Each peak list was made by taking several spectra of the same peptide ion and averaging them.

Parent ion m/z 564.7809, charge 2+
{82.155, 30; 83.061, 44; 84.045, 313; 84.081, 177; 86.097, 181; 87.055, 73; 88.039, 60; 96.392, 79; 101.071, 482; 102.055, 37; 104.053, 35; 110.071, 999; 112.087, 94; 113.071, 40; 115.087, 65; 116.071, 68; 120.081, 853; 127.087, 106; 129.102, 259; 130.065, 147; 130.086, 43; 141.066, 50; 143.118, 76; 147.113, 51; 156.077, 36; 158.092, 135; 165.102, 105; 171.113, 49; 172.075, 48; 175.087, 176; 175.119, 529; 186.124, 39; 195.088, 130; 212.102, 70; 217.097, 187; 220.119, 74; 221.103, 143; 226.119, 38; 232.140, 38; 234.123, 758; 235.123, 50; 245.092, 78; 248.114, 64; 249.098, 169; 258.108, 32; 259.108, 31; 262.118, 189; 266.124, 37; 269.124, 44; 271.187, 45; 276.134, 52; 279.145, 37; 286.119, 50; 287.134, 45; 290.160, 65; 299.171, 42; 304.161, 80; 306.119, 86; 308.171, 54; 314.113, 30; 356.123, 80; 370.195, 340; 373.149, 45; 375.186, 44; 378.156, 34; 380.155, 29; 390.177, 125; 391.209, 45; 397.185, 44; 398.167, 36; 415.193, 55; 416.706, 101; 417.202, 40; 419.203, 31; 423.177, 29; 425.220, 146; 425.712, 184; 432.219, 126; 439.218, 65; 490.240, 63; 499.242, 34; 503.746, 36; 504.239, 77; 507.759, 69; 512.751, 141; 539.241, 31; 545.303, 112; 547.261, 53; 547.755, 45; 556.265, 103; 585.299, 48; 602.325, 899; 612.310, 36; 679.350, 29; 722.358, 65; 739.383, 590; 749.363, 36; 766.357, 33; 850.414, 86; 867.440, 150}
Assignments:
84.045  E-H2O immonium
86.097  L/I immonium
87.055  a1
101.071  Q immonium
102.055  E immonium
110.071  H immonium
112.087  R-NH3 immonium
120.081  F immonium
143.118  internal GL-CO
158.092  y1-NH3
171.113  internal GL
175.119  y1
195.088  internal HG
234.123  a2
235.123  a2 isotope
245.092  b2-NH3
258.108  internal QE
262.118  b2
266.124  internal QH
276.134  internal FQ
287.134  y2-NH3
299.171  internal GLQ
304.161  y2
308.171  internal HGL
370.195  y6^2+
373.149  b3-NH3
390.177  b3
415.193  y3-NH3
425.220  y7-H2O^2+
425.712  y7-NH3^2+
432.219  y3
499.242  y8-NH3^2+
507.759  y8^2+
545.303  y4
556.265  prec-NH3^2+
585.299  y5-NH3
602.325  y5
722.358  y6-NH3
739.383  y6
850.414  y7-NH3
867.440  y7
Ranking:
1. NFQHGLQER (very high)
Mods: none
Intensity explained: 68%
Backbone bonds with an ion: 8 of 8
Order taken from the database: none

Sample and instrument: In terms of species, the sample is from Escherichia coli. Fragmentation: HCD.